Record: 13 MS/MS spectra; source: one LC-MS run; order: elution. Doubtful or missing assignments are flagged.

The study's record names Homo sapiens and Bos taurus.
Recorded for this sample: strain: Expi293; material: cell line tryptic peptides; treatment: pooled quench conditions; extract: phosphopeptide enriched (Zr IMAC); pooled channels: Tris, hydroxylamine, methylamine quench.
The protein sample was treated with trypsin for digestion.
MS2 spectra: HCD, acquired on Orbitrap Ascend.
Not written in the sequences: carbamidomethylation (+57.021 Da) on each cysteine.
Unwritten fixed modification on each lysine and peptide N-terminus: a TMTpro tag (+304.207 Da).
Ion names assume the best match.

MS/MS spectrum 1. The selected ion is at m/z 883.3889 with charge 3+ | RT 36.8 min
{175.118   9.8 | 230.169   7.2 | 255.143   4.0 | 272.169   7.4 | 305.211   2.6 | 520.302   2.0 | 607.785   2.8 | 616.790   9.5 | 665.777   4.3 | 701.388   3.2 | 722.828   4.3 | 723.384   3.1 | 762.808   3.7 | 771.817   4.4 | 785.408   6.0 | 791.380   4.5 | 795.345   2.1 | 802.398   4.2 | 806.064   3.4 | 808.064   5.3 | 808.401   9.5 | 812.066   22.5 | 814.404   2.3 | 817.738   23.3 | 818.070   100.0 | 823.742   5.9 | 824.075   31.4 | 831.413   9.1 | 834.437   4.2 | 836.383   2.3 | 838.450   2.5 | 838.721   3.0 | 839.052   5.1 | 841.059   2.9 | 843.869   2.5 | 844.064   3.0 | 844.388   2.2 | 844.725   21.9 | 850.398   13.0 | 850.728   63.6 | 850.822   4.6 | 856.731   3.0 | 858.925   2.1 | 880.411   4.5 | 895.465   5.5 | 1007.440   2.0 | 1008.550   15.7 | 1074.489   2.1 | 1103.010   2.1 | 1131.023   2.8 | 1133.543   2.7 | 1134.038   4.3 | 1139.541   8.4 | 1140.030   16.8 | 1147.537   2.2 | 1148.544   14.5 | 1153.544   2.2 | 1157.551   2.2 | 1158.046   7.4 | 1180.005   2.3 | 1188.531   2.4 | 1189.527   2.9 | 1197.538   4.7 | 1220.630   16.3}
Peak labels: y1 +R (175.118); y2 +P (272.169); y6 (701.388); y7 +H (838.450); y8 +G (895.465); y9 +L (1008.550); y11 +PD (1220.630); y15^2+ (880.411); b2 +TN (520.302); y2-17 (255.143); y13-98^2+ (723.384); y15-98^2+ (831.413); b5-98 (791.380); b9-98^2+ (665.777); b11-98^2+ (771.817); b19-98^2+ (1188.531); precursor-98^3+ (850.728); cleaved tag (305.211)
Best match: TNSS(ph)DSERS(ph)PDLGHSTQIPR
Confidence: possible
Alternatives: TNS(ph)SDSERS(ph)PDLGHSTQIPR (possible)

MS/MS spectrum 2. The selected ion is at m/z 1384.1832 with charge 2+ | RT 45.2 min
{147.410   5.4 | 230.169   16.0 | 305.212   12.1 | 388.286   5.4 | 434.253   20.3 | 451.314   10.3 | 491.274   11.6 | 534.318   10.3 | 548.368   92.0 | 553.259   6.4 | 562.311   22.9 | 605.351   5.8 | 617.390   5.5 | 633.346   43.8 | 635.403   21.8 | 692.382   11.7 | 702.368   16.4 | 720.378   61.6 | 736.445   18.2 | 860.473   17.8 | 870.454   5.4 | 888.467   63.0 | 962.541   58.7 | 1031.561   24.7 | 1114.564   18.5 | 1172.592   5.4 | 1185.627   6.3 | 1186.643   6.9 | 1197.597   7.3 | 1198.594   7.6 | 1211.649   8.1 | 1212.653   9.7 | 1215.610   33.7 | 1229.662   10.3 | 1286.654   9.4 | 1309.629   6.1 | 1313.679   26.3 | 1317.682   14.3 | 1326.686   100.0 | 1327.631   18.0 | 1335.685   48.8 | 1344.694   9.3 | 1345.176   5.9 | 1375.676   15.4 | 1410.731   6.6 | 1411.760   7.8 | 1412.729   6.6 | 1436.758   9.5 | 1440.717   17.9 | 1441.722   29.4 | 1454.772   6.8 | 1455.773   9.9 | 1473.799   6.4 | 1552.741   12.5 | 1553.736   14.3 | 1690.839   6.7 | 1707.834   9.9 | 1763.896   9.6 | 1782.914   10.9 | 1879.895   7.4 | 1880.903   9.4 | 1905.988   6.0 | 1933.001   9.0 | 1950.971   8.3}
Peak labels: y1 +K (451.314); y2 +P (548.368); y3 +S (635.403); y4 +T (736.445); y6 +PE (962.541); y9 +PTS(ph) (1327.631); y11 +PQ (1552.741); y14 +PET (1879.895); b1 +E (434.253); b2 +G (491.274); b3 +A (562.311); b4 +A (633.346); b5 +S (720.378); b7 +PA (888.467); b9 +PE (1114.564); b10 +T (1215.610); b12 +PQ (1440.717); y3-18 (617.390); y7-98 (1031.561); y9-98 (1229.662); y9-18 (1309.629); y11-98 (1454.772); b5-18 (702.368); b7-18 (870.454); b10-18 (1197.597); b15-98 (1707.834); a3 (534.318); a4 (605.351); a5 (692.382); a7 (860.473); a12 (1412.729); precursor-17^2+ (1375.676); internal-PETPQ (553.259); cleaved tag (305.212); b10-18 iso1 (1198.594); b12 iso1 (1441.722); y11-98 iso1 (1455.773); y11 iso1 (1553.736); y14 iso1 (1880.903)
Best match: EGAASPAPETPQPTS(ph)PETSPK
Confidence: confident
Alternatives: none in contention
Chemical formula: C104[13C]14H190N25[15N]4O44P
Precursor mass error: -3.3 ppm
Bond coverage: 14 of 20
Taxon: Homo sapiens
Stretches of unproven order: P6-A7, P8-E9, P11-Q12, P13-S15, P16-E17

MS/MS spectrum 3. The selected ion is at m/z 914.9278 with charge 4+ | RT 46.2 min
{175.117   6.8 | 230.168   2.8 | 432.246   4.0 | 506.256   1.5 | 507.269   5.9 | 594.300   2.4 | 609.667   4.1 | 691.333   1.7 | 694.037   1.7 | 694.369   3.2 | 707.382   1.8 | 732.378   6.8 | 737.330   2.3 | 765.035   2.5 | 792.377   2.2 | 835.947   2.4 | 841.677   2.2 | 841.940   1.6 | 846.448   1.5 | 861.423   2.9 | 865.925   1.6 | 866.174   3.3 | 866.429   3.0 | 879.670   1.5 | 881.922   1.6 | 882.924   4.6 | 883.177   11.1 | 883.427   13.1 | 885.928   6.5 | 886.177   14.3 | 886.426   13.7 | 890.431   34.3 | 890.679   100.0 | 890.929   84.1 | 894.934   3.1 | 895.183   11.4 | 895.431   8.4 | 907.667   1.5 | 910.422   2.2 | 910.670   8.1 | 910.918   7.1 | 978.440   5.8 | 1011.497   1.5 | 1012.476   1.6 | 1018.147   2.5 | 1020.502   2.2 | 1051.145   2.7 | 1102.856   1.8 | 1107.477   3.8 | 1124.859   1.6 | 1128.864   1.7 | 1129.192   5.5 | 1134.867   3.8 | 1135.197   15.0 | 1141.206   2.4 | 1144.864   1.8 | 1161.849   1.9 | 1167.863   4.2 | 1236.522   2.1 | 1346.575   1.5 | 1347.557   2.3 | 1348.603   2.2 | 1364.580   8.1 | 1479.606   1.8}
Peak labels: y1 +R (175.117); y6 (691.333); y7 +T (792.377); y9 +GE (978.440); y10 +E (1107.477); y11 +E (1236.522); y12 +Q (1364.580); y13 +D (1479.606); b2 +SD (507.269); b3 +S (594.300); b4 +I (707.382); b5^2+ +R (432.246); b18^3+ (765.035); y12-18 (1346.575); y12-17 (1347.557); y25-98^2+ (1348.603); b5-17 (846.448); precursor-98^4+ (890.431); precursor-18^4+ (910.422); precursor-17^4+ (910.670); precursor-98^4+ iso1 (890.679); precursor-98^4+ iso2 (890.929); precursor-17^4+ iso1 (910.918)
Best match: SDSIRPALNS(ph)PVERPSSDQEEGETSAQTER
Confidence: unlikely
Alternatives: SDSIRPALNSPVERPS(ph)SDQEEGETSAQTER (unlikely); SDSIRPALNSPVERPSS(ph)DQEEGETSAQTER (unlikely)
Taxon: Homo sapiens

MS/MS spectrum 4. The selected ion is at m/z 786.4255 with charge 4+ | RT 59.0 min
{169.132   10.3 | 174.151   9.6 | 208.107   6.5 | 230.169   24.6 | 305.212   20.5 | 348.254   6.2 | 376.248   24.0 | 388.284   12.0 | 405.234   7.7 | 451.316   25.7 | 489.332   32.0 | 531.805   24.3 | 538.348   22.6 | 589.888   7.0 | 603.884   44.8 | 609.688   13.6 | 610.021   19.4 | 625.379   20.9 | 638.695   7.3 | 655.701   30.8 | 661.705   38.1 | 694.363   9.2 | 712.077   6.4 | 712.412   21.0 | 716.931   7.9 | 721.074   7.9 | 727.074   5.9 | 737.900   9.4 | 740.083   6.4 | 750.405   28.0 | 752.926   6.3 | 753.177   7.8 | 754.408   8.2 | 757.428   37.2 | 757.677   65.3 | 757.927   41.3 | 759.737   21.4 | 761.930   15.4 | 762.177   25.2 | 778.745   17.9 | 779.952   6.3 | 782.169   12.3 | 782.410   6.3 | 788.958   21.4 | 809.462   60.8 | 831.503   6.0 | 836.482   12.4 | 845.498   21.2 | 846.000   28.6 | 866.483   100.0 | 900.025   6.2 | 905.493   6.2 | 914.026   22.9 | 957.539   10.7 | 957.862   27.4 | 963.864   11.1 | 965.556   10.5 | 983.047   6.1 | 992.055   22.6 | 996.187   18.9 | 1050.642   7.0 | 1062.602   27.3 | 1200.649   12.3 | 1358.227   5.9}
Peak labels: y1 +K (451.316); y2 +S (538.348); y3 +S (625.379); y4 +S (712.412); y5 +P (809.462); y5^2+ (405.234); y6 +G (866.483); y7 +V (965.556); y8 +P (1062.602); y8^2+ (531.805); b1 +A (376.248); b2 +L (489.332); b6^2+ (603.884); b8^2+ +PE (716.931); b10^2+ +GS (788.958); b11^2+ +L (845.498); b12^2+ +H (914.026); b12^3+ (609.688); b13^2+ +S (957.539); b13^3+ (638.695); b14^3+ +S(ph) (694.363); b16^3+ +PV (759.737); b17^3+ +G (778.745); b10-18^2+ (779.952); b14-98^2+ (992.055); a1 (348.254); precursor-98^4+ (761.930); precursor-17^4+ (782.169); cleaved tag (305.212); b12^3+ iso1 (610.021); precursor-98^4+ iso1 (762.177); b11^2+ iso1 (846.000)
Best match: ALPTSKPEGSLHSS(ph)PVGPSSSK
Confidence: probable
Alternatives: none in contention
Chemical formula: C116[13C]21H228N29[15N]6O45P
Precursor mass error: -5.2 ppm
Bond coverage: 16 of 21
Taxon: Homo sapiens
Stretches of unproven order: P3-K6, P7-E8, G9-S10

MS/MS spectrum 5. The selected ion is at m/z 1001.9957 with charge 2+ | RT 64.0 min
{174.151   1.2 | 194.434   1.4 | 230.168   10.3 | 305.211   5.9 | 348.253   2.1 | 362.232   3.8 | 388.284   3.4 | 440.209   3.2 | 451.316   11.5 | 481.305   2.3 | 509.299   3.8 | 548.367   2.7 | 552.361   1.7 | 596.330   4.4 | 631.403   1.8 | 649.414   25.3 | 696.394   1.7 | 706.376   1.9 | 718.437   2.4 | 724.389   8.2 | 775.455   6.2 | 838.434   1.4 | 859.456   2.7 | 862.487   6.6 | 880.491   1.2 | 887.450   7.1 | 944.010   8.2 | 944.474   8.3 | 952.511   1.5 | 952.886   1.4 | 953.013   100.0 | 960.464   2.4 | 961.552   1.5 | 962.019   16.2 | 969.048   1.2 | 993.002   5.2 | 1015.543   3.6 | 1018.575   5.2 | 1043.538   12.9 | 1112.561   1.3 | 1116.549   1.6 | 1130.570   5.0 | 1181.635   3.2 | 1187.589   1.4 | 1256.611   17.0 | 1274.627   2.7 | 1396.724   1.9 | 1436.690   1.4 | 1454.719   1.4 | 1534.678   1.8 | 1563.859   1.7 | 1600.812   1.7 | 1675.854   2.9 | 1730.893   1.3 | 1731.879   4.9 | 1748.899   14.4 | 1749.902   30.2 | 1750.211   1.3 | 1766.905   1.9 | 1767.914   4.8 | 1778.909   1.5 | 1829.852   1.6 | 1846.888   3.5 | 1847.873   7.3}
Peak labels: y1 +K (451.316); y2 +T (552.361); y3 +P (649.414); y6 +SGS(ph) (960.464); y8 +GV (1116.549); b1 +G (362.232); b2 +F (509.299); b3 +S (596.330); b4 +Q (724.389); b5 +Y (887.450); b6 +G (944.474); b7 +V (1043.538); b8 +S (1130.570); b9 +G (1187.589); y3-18 (631.403); y4-98 (718.437); y5-98 (775.455); y6-98 (862.487); y7-98 (961.552); y8-98 (1018.575); y9-98 (1181.635); y11-98 (1396.724); b4-18 (706.376); b8-18 (1112.561); b10-98 (1256.611); b12-98 (1454.719); b12-18 (1534.678); a2 (481.305); a4 (696.394); a5 (859.456); a7 (1015.543); precursor-98^2+ (953.013); precursor-18^2+ (993.002); cleaved tag (305.211)
Best match: GFSQYGVSGS(ph)PTK
Confidence: confident
Alternatives: none in contention
Chemical formula: C74[13C]14H138N17[15N]4O29P
Precursor mass error: -14.4 ppm
Bond coverage: 12 of 12
Stretches of unproven order: none

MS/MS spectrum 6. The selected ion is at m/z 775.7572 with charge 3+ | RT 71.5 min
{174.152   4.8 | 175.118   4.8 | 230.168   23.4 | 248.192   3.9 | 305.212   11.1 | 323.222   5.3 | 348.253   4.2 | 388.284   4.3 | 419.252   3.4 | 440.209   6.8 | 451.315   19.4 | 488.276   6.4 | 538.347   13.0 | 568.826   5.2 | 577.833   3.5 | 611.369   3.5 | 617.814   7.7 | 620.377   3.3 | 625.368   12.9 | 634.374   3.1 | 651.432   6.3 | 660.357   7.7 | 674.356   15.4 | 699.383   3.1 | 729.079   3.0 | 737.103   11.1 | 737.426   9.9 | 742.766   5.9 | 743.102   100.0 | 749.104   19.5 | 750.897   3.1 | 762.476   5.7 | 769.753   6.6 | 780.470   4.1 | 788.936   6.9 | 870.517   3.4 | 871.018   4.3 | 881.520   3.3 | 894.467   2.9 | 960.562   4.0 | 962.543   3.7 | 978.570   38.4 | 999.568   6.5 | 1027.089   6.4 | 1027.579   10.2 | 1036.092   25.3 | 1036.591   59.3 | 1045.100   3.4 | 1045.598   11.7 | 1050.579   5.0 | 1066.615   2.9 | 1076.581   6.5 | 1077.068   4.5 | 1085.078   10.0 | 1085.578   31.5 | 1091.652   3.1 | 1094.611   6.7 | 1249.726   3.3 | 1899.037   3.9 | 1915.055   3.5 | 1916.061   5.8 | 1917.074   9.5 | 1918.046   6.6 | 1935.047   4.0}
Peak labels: y1 +K (451.315); y2 +S (538.347); y3 +L (651.432); y4 +E (780.470); y5 +T (881.520); y6 +P (978.570); y7 +L (1091.652); y8^2+ +K (762.476); y10^2+ +SE (870.517); b1 +N (419.252); b5^2+ (617.814); b6^2+ +L (674.356); b10^2+ (894.467); y6-18 (960.562); b2-98 (488.276); b5-98^2+ (568.826); b6-98 (1249.726); b6-98^2+ (625.368); b9-98^2+ (788.936); precursor-98^3+ (743.102); precursor-18^3+ (769.753); cleaved tag (305.212); y10^2+ iso1 (871.018)
Best match: NS(ph)SEKLPTELSK
Confidence: probable
Alternatives: none in contention
Chemical formula: C80[13C]21H173N18[15N]6O34P
Precursor mass error: -13.4 ppm
Bond coverage: 10 of 11
Taxon: Homo sapiens
Stretches of unproven order: S3-E4

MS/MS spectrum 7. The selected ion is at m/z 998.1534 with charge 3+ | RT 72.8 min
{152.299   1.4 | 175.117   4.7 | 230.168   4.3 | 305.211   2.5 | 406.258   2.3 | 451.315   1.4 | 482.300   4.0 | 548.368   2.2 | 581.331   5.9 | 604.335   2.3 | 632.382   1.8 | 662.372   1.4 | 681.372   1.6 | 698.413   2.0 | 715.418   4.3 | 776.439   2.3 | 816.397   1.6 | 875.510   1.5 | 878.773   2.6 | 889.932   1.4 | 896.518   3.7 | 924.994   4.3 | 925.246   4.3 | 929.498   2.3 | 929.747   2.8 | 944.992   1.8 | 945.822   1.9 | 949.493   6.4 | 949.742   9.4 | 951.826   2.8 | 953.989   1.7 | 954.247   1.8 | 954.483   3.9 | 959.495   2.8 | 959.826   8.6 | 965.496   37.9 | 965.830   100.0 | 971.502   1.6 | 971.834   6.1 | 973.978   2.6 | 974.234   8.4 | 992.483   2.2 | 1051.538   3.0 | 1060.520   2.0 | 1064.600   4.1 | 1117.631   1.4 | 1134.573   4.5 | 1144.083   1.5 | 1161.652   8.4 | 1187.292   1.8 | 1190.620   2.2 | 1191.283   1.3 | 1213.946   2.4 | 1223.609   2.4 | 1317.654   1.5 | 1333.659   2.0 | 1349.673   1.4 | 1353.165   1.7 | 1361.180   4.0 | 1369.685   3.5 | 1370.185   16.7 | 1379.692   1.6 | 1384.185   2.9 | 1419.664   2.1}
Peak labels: y1 +R (175.117); y5^2+ (482.300); y7^2+ +ED (604.335); b1 +T (406.258); b4 +IQE (776.439); b5 +V (875.510); b7 +LE (1117.631); precursor-98^3+ (965.496); precursor-17^3+ (992.483); cleaved tag (305.211); precursor-98^3+ iso1 (965.830)
Best match: TIQEVLEEQS(ph)EDEDREAKR
Confidence: probable
Alternatives: none in contention
Chemical formula: C109[13C]14H205N30[15N]4O49P
Precursor mass error: -10.0 ppm
Bond coverage: 7 of 18
Taxon: Homo sapiens
Stretches of unproven order: I2-E4, L6-E7, E8-D12, E13-D14, R15-K18

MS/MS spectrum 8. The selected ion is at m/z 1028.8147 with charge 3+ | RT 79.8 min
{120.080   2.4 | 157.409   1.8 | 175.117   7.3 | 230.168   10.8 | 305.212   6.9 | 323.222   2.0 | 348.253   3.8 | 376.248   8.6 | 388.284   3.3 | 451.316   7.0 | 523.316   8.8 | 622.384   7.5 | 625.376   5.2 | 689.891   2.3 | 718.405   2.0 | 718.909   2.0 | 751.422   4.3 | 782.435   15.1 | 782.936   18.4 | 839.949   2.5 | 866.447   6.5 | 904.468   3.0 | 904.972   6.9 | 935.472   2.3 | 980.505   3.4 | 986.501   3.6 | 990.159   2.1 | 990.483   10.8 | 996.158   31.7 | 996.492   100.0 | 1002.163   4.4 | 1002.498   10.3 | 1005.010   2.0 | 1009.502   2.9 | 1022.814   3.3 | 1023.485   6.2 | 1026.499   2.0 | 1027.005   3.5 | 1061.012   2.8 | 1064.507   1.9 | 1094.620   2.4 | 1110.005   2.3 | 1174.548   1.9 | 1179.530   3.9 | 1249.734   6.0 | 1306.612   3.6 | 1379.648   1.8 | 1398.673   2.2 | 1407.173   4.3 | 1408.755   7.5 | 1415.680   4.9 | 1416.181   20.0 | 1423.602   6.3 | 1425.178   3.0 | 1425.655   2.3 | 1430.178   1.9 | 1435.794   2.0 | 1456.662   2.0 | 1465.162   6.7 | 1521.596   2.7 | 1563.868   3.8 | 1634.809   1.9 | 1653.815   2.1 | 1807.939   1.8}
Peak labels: y1 +R (175.117); y9 (1249.734); y9^2+ (625.376); y10^2+ +E (689.891); y11 +G (1435.794); y11^2+ (718.405); y13 +GA (1563.868); y13^2+ (782.435); y14^2+ +D (839.949); y15 +E (1807.939); y15^2+ (904.468); y17^2+ +ED (1026.499); y18^2+ +S(ph) (1110.005); b1 +A (376.248); b2 +F (523.316); b3 +V (622.384); b4 +E (751.422); b5 +D (866.447); b10 (1521.596); y18-98^2+ (1061.012); b6-98 (935.472); b7-98 (1064.507); b8-98 (1179.530); b10-98 (1423.602); a1 (348.253); precursor-98^3+ (996.158); precursor-18^3+ (1022.814); immonium F (120.080); cleaved tag (305.212); y11^2+ iso1 (718.909); y13^2+ iso1 (782.936); precursor-98^3+ iso1 (996.492); y17^2+ iso1 (1027.005)
Best match: AFVEDS(ph)EDEDGAGEGGSSLLQKR
Confidence: confident
Alternatives: none in contention
Chemical formula: C114[13C]14H205N30[15N]4O51P
Precursor mass error: -11.6 ppm
Bond coverage: 13 of 22
Taxon: Homo sapiens
Stretches of unproven order: E7-D8, G11-A12, G15-K22

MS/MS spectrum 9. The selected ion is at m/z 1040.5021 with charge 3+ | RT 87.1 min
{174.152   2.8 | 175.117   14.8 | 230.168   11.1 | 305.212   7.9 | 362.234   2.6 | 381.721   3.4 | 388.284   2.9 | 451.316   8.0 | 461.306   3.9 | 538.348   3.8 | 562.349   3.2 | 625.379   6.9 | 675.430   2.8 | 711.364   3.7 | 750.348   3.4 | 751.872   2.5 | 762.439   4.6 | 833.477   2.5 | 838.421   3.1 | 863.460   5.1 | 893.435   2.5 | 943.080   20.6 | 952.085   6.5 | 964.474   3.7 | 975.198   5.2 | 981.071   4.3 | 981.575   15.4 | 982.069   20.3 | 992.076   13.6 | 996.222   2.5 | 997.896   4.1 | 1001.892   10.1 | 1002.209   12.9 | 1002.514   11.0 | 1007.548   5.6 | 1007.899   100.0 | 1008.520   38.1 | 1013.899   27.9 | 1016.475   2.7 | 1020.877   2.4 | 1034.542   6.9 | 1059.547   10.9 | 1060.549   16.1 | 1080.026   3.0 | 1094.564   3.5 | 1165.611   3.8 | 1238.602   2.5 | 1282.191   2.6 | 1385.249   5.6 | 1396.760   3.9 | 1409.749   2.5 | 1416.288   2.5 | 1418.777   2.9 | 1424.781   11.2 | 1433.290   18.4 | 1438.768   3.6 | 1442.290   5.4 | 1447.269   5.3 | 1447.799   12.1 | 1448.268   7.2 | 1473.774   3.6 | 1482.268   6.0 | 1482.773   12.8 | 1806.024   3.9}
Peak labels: y1 +K (451.316); y2 +S (538.348); y3 +S (625.379); y4 +H (762.439); y4^2+ (381.721); y5 +A (833.477); y7 +SS (1007.548); y8 +S (1094.564); y9 +A (1165.611); y12^2+ +GQA (711.364); y18^2+ (1080.026); b1 +R (461.306); b5-98 (863.460); b13-98^2+ (893.435); b15-98^2+ (964.474); cleaved tag (305.212)
Best match: RFS(ph)ADEQFFSVGQAASSSAHSSK
Confidence: probable
Alternatives: RFSADEQFFS(ph)VGQAASSSAHSSK (unlikely)
Chemical formula: C120[13C]14H206N33[15N]4O46P
Precursor mass error: -5.2 ppm
Bond coverage: 11 of 22
Taxon: Homo sapiens
Stretches of unproven order: F2-D5, E6-V11, G12-A14

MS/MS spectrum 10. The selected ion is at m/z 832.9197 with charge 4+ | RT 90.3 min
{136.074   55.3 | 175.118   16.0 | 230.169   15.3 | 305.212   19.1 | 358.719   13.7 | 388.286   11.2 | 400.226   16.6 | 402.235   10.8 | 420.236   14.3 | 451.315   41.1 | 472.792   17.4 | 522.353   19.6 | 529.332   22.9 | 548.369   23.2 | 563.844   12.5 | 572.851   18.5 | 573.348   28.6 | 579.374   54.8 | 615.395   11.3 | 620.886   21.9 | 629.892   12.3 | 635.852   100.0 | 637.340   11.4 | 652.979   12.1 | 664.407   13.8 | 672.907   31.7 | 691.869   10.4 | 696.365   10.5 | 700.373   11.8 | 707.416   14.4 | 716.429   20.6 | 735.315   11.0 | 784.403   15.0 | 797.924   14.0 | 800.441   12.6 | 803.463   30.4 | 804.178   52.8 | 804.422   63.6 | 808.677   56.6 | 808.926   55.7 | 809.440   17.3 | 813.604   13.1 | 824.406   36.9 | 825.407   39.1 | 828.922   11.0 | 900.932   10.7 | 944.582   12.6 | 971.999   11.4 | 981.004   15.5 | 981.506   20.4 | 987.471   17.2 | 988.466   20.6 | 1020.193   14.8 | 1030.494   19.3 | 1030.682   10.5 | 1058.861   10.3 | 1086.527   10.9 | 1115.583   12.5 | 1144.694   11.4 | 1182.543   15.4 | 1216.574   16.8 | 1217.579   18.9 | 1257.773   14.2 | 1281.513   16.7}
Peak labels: y1 +K (451.315); y2 +A (522.353); y3 +G (579.374); y4 +H (716.429); y4^2+ (358.719); y5 +S (803.463); y5^2+ (402.235); y10^2+ (635.852); y11^2+ +E (700.373); b6 (944.582); b6^2+ (472.792); b7^2+ +L (529.332); b8 +S (1144.694); b8^2+ (572.851); b9 +L (1257.773); b10^2+ +S (672.907); y15-17^2+ (900.932); y17-98^2+ (987.471); b8-18^2+ (563.844); b11-98^2+ (707.416); b12-18^2+ (797.924); b16-98^2+ (981.004); cleaved tag (305.212); b16-98^2+ iso1 (981.506)
Best match: RVAELALSLSS(ph)TSDDEPPSSVSHGAK
Confidence: likely
Alternatives: RVAELALSLSSTS(ph)DDEPPSSVSHGAK (unlikely); RVAELALSLS(ph)STSDDEPPSSVSHGAK (unlikely)
Taxon: Homo sapiens

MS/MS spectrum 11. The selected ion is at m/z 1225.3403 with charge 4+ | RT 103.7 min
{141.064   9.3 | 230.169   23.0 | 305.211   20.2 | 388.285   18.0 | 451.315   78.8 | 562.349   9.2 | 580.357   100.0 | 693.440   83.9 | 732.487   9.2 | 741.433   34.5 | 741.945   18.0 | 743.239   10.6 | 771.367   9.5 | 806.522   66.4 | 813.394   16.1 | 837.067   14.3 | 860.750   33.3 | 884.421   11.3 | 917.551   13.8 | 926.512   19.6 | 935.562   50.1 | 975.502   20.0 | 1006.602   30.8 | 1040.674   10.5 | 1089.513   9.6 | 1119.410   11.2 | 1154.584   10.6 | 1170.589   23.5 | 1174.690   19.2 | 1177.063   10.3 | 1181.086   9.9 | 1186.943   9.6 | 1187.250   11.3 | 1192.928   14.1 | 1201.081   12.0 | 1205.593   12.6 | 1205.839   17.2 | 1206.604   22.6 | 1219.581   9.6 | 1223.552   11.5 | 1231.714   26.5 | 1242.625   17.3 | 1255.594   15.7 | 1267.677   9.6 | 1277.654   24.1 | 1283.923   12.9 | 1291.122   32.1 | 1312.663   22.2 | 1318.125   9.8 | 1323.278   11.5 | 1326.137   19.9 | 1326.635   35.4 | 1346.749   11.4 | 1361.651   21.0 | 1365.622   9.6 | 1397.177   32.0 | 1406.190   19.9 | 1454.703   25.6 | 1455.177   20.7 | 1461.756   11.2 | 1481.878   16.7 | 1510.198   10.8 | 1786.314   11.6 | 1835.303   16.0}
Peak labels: y1 +K (451.315); y2 +E (580.357); y3 +L (693.440); y4 +L (806.522); y5 +E (935.562); y6 +A (1006.602); y8 +PA (1174.690); y9 +G (1231.714); y10 +D (1346.749); y11 +D (1461.756); b3 +FKR (1040.674); b11^2+ (975.502); b15^2+ (1219.581); b15^3+ (813.394); b16^3+ +A (837.067); b17^3+ +A (860.750); b18^2+ +A (1326.137); b18^3+ (884.421); b19^2+ +A (1361.651); b20^2+ +A (1397.177); y2-18 (562.349); y5-18 (917.551); b7-98 (1481.878); b7-98^2+ (741.433); b11-98^2+ (926.512); b15-98^2+ (1170.589); b19-98^2+ (1312.663); cleaved tag (305.211); b18^2+ iso1 (1326.635)
Best match: FKRPQFS(ph)PTGDCQAEAAAAANGTGGEEDDGPAAELLEK
Confidence: confident
Alternatives: none in contention
Chemical formula: C188[13C]21H329N50[15N]6O74PS
Precursor mass error: -7.5 ppm
Bond coverage: 18 of 37
Taxon: Homo sapiens
Stretches of unproven order: F1-R3, P4-D11, C12-E15, N21-E27, P31-A32

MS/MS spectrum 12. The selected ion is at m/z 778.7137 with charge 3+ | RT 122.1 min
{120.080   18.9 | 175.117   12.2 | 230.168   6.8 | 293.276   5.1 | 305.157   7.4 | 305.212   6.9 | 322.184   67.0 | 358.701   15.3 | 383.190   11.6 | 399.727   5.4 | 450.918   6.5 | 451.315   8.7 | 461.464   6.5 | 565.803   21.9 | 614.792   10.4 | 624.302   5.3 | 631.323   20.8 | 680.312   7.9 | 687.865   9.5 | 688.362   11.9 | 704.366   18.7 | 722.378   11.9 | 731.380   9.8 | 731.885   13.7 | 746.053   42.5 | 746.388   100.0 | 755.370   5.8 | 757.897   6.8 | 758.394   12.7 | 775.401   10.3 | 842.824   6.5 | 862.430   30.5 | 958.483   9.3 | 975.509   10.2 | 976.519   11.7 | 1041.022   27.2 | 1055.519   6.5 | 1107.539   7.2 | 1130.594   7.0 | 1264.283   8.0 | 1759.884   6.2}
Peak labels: y1 +R (175.117); y2 +F (322.184); y6 (704.366); y7 +A (775.401); y8 +S (862.430); y9 +I (975.509); b8^2+ (614.792); b9^2+ +M (680.312); y2-17 (305.157); y9-17 (958.483); b4-98^2+ (358.701); b8-98 (1130.594); b8-98^2+ (565.803); b9-98^2+ (631.323); b10-98^2+ (687.865); b11-98^2+ (731.380); precursor-98^3+ (746.053); internal-PLGD (383.190); immonium F (120.080); cleaved tag (305.212); b10-98^2+ iso1 (688.362); b11-98^2+ iso1 (731.885); precursor-98^3+ iso1 (746.388); y9 iso1 (976.519)
Best match: S(ph)RADLTAEMISAPLGDFR
Confidence: probable
Alternatives: none in contention
Chemical formula: C91[13C]7H162N25[15N]2O34PS
Precursor mass error: -9.4 ppm
Bond coverage: 7 of 17
Taxon: Homo sapiens
Stretches of unproven order: S1-E8, P13-D16

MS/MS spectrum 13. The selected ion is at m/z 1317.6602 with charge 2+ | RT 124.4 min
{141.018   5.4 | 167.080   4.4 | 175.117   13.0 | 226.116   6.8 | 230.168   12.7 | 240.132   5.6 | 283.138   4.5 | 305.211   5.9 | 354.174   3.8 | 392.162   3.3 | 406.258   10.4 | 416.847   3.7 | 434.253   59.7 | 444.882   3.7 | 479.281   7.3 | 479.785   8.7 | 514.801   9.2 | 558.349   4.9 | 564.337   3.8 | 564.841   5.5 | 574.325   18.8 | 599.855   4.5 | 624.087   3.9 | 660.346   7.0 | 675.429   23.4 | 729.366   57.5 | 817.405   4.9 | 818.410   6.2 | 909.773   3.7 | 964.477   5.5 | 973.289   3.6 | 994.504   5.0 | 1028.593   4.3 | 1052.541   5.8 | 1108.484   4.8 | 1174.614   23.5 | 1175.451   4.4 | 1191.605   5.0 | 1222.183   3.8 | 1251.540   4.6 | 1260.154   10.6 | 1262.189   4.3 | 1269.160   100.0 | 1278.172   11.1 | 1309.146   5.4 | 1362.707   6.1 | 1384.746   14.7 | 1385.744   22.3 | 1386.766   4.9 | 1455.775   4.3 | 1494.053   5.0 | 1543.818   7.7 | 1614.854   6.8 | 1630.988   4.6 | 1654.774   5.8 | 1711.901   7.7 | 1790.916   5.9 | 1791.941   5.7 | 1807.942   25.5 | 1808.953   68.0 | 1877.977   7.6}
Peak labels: y1 +R (175.117); y5 (574.325); y8 +GAD (817.405); y9 +F (964.477); y11 +PL (1174.614); y13 +PI (1384.746); y14 +A (1455.775); y18 (1807.942); b1 +E (434.253); b3 +PE (660.346); y18-17 (1790.916); b4-98 (729.366); b7-98 (994.504); b11-98 (1362.707); a1 (406.258); precursor-17^2+ (1309.146); cleaved tag (305.211); y13 iso1 (1385.744)
Best match: EPES(ph)PPASAPIPLFGADTIGQR
Confidence: confident
Alternatives: none in contention
Chemical formula: C108[13C]7H182N27[15N]2O39P
Precursor mass error: -0.2 ppm
Bond coverage: 10 of 21
Taxon: Homo sapiens
Stretches of unproven order: P2-E3, P5-S8, P10-I11, P12-L13, G15-D17, T18-Q21